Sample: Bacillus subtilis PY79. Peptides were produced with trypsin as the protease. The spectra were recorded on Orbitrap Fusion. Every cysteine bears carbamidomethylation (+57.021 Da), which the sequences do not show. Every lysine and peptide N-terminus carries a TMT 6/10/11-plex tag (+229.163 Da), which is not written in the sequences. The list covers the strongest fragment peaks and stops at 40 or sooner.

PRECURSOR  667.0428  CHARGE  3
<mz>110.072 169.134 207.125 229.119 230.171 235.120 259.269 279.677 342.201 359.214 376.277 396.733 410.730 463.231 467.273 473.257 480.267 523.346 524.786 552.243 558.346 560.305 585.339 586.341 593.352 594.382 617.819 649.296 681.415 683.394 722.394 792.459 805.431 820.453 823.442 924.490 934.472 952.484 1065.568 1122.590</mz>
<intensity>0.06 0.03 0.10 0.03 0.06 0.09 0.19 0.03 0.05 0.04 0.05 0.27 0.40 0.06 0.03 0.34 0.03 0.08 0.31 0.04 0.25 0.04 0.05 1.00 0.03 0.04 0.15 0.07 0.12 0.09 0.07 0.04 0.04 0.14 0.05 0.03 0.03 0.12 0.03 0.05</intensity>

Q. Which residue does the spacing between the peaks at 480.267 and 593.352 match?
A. The separation is 113.085, consistent with leucine or isoleucine (L/I) at residue mass 113.084.

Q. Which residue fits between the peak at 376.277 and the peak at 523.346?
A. The spacing comes out at 147.069. That corresponds to phenylalanine (F), residue mass 147.068.

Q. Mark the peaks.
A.
376.277	y1 +K
523.346	y2 +F
594.382	y3 +A
681.415	y4 +S
480.267	b2 +SY
593.352	b3 +L
722.394	b4 +E
823.442	b5 +T
952.484	b6 +E
1065.568	b7 +L
1122.590	b8 +G
805.431	b5-H2O
934.472	b6-H2O
924.490	a6
230.171	cleaved tag

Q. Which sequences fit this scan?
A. SYLETELGPVSAFK
Reliability: 0.99

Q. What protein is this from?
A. Putative RNase YutE (yutE, O32126), residues 131 to 144.

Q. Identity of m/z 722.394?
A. Peak at m/z 722.394, assigned b4: the first 4 residues (SYLE), charge 1+.

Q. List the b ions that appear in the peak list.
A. b2, b3, b4, b5, b6, b7 and b8.

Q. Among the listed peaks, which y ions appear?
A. y1, y2, y3 and y4.